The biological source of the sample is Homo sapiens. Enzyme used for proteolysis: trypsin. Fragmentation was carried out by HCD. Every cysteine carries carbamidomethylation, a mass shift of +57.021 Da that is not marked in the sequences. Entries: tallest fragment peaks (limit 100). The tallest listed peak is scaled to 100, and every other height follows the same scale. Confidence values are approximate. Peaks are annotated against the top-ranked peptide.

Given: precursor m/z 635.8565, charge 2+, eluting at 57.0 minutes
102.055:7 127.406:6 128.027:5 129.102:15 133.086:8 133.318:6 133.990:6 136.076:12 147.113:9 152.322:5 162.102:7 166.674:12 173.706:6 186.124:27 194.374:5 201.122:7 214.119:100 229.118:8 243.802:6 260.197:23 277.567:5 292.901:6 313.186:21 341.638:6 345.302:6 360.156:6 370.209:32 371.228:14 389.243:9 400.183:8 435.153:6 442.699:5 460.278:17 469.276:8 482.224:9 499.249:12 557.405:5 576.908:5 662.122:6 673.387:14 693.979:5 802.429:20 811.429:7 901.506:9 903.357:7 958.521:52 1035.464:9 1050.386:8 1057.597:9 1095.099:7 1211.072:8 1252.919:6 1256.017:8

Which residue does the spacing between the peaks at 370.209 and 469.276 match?
Gap of 99.067 observed, consistent with residue mass 99.068 for valine (V).

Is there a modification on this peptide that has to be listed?
Yes (carbamylation on the N-terminus).

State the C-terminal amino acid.
Residue: lysine (K).

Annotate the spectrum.
m/z 147.11: y1
m/z 260.20: y2
m/z 389.24: y3
m/z 460.28: y4
m/z 673.39: y6
m/z 802.43: y7
m/z 901.51: y8
m/z 958.52: y9
m/z 1057.60: y10
m/z 214.12: b2
m/z 313.19: b3
m/z 370.21: b4
m/z 469.28: b5
m/z 811.43: b8
m/z 129.10: y1-H2O
m/z 371.23: y3-H2O
m/z 186.12: a2
m/z 201.12: int VE-CO
m/z 229.12: int VE
m/z 400.18: int GVEN
m/z 102.06: imm(E)

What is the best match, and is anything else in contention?
  [Carbamyl]-GIVGVENVAELK	99%